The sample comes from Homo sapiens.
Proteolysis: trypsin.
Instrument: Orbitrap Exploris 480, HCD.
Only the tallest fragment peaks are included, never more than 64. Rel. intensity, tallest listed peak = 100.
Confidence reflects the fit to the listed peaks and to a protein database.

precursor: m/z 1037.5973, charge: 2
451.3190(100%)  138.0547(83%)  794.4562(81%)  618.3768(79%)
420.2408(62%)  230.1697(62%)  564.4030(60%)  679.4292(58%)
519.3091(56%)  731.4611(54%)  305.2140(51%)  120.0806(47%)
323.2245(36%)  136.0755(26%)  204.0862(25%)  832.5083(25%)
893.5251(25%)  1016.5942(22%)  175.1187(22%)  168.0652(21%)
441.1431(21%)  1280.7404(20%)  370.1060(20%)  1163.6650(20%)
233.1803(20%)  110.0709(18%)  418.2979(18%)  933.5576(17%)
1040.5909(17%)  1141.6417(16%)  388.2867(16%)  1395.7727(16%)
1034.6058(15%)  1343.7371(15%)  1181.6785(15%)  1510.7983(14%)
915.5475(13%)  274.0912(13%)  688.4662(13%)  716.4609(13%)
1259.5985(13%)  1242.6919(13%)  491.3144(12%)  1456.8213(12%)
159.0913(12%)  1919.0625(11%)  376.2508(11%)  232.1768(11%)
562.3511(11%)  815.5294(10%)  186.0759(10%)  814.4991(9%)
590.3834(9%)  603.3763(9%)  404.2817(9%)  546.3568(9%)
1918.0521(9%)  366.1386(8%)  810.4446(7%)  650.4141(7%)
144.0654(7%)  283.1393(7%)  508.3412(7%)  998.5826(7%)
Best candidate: (+304.21)-DVVLTTTFVDDIK(+304.21)
P(correct): 0.99
Could also be: n/a
Mods: a TMTpro tag on the N-terminus and a TMTpro tag on K13; Backbone bonds with an ion: 12 of 12; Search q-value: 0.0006; Organism: Homo sapiens; Order not fixed by the main ion series: none
Ion assignments:
* 120.0806 = imm F
* 305.2140 = whole tag
* 420.2408 = b1
* 451.3190 = y1
* 491.3144 = a2
* 519.3091 = b2
* 564.4030 = y2
* 590.3834 = a3
* 618.3768 = b3
* 679.4292 = y3
* 731.4611 = b4
* 794.4562 = y4
* 814.4991 = b5-H2O
* 832.5083 = b5
* 893.5251 = y5
* 915.5475 = b6-H2O
* 933.5576 = b6
* 1016.5942 = b7-H2O
* 1034.6058 = b7
* 1040.5909 = y6
* 1141.6417 = y7
* 1163.6650 = b8-H2O
* 1181.6785 = b8
* 1242.6919 = y8
* 1280.7404 = b9
* 1343.7371 = y9
* 1395.7727 = b10
* 1456.8213 = y10
* 1510.7983 = b11